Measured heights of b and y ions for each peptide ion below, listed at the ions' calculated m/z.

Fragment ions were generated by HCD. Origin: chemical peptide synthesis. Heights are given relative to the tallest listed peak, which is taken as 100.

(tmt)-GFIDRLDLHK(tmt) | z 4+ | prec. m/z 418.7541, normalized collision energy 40
257.171	46	y2^2+
287.192	14	b1
313.713	4	y3^2+
376.276	84	y1
409.740	22	b5^2+
434.260	23	b2
466.282	4	b6^2+
513.335	13	y2
523.795	100	b7^2+
547.344	10	b3
563.333	2	y7^2+
580.337	3	b8^2+
619.875	2	y8^2+
626.419	2	y3
662.371	17	b4
741.446	1	y4
818.472	3	b5

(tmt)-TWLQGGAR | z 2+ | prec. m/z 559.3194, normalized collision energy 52
175.119	82	y1
246.156	7	y2
301.174	2	y6^2+
303.178	8	y3
331.218	100	b1
360.199	17	y4
488.258	11	y5
517.297	64	b2
601.342	11	y6
630.381	17	b3
758.440	4	b4
787.421	6	y7
815.461	4	b5

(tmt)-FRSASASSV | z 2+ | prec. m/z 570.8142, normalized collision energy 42
118.086	54	y1
205.118	100	y2
292.150	11	y3
346.208	11	b4^2+
377.239	16	b1
389.724	38	b5^2+
425.243	45	b6^2+
468.759	69	b7^2+
512.275	51	b8^2+
533.340	11	b2
691.409	5	b4
764.390	8	y8
778.441	28	b5
849.478	24	b6
936.510	22	b7

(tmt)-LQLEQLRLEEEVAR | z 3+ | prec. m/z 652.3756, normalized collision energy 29
175.119	38	y1
343.254	15	b1
345.224	22	y3
471.313	13	b2
474.267	18	y4
555.845	24	b7^2+
584.397	10	b3
603.310	17	y5
621.844	65	y10^2+
676.909	28	b9^2+
686.365	3	y11^2+
713.440	41	b4
732.352	10	y6
741.430	46	b10^2+
742.907	4	y12^2+
805.951	100	b11^2+
806.936	28	y13^2+
841.498	14	b5
845.436	25	y7
855.485	53	b12^2+
891.004	88	b13^2+

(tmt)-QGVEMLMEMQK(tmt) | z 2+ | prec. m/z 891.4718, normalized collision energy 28
358.229	100	b1
376.276	75	y1
415.250	25	b2
504.334	50	y2
514.319	75	b3
635.375	50	y3
643.361	75	b4
764.417	25	y4
774.402	50	b5
887.486	50	b6
895.458	50	y5
1147.569	25	b8

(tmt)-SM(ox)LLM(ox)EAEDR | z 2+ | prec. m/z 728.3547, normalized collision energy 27
175.119	100	y1
290.146	65	y2
317.202	14	b1
464.238	7	b2
490.226	30	y4
577.322	8	b3
619.268	6	y5
690.406	15	b4
766.304	3	y6
837.441	4	b5
879.388	3	y7
966.484	7	b6
1037.521	3	b7
1166.563	9	b8
1281.590	10	b9

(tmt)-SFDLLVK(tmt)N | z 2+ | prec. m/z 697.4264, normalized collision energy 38
317.202	31	b1
464.271	11	b2
490.319	34	y2
579.298	100	b3
589.387	21	y3
631.400	47	b7^2+
692.382	47	b4
702.471	17	y4
805.466	58	b5
815.555	35	y5
904.534	36	b6
930.582	7	y6
1077.651	12	y7

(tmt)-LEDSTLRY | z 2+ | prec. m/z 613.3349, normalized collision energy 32
182.081	13	y1
338.182	3	y2
343.254	15	b1
451.266	3	y3
472.297	15	b2
522.798	52	b7^2+
552.314	2	y4
587.324	100	b3
639.346	93	y5
674.356	17	b4
754.373	14	y6
775.404	47	b5
883.416	20	y7
888.488	24	b6

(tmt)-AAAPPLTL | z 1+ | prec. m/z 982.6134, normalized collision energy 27
301.207	5	b1
372.244	15	b2
443.282	70	b3
540.334	100	b4
611.376	4	y6
750.471	9	b6
851.519	11	b7

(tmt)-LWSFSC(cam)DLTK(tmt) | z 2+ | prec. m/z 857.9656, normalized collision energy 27
343.254	73	b1
376.276	50	y1
477.323	30	y2
529.334	47	b2
590.407	100	y3
616.366	32	b3
705.434	12	y4
763.434	27	b4
850.466	13	b5
865.465	25	y5
1099.566	19	y7
1125.524	80	b7
1186.598	44	y8
1339.655	19	b9
1372.677	46	y9

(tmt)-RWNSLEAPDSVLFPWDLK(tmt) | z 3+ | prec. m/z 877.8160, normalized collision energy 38
376.276	50	y1
386.271	3	b1
387.216	5	b4^2+
443.758	6	b5^2+
444.263	21	y5^2+
489.360	65	y2
508.280	21	b6^2+
543.798	21	b7^2+
592.325	5	b8^2+
604.387	47	y3
649.838	75	b9^2+
693.354	82	b10^2+
742.888	55	b11^2+
790.466	34	y4
799.430	27	b12^2+
872.965	7	b13^2+
886.510	8	b5
887.519	100	y5
1015.552	17	b6
1034.587	17	y6
1086.589	13	b7
1298.669	6	b9
1385.701	9	b10

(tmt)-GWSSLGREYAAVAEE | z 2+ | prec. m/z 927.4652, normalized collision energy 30
148.060	5	y1
277.103	7	y2
287.192	12	b1
348.140	8	y3
447.209	3	y4
473.271	13	b2
487.274	6	b7^2+
518.246	2	y5
551.796	9	b8^2+
560.303	8	b3
633.327	9	b9^2+
647.335	6	b4
668.846	21	b10^2+
704.365	61	b11^2+
752.346	1	y7
753.899	88	b12^2+
760.419	7	b5
789.417	64	b13^2+
817.441	2	b6
853.939	100	b14^2+
973.542	1	b7
1037.490	1	y9
1094.511	4	y10
1102.584	1	b8
1207.595	2	y11
1294.627	3	y12
1336.685	1	b10
1381.659	5	y13
1407.722	4	b11
1506.790	3	b12
1567.739	1	y14

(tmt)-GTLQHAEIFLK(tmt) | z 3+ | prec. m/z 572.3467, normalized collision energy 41
287.192	2	b1
376.276	33	y1
383.724	42	b5^2+
388.239	16	b2
419.243	21	b6^2+
483.764	22	b7^2+
489.360	25	y2
501.323	32	b3
540.306	2	b8^2+
629.382	100	b4
636.428	30	y3
749.512	12	y4
766.441	3	b5
878.555	9	y5
949.592	6	y6
966.521	2	b7